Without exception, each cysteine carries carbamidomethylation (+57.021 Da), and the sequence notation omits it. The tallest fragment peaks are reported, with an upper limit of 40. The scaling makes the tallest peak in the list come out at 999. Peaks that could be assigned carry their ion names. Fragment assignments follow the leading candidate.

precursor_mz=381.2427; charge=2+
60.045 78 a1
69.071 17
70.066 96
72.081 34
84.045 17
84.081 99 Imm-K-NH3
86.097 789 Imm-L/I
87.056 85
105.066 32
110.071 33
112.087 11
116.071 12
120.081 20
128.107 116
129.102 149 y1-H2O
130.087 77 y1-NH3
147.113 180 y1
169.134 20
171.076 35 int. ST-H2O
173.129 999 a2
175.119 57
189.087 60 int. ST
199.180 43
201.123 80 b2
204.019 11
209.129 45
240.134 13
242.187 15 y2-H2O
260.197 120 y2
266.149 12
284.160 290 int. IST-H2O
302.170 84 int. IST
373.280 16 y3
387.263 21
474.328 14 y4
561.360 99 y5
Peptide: SISTLIK (0.99)
Chemical formula: C34H64N8O11
Error: +1.8 ppm
Bonds covered: 5 of 6
Protein match: Patatin-like phospholipase (SAMN04488557_0732, A0A1I7MY31)
Observed mass: 760.471 Da
Residues whose order the peaks leave open: S1-I2

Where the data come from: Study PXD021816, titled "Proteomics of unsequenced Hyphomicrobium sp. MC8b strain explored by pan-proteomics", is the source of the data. The sample originates from Hyphomicrobium sp. MC8b. The sample: strain: MC8b; material: cells; medium: mineral minimal medium; time: exponential phase; genome: PRJEB40967. Proteins were digested with trypsin. Spectra were acquired on Q Exactive HF.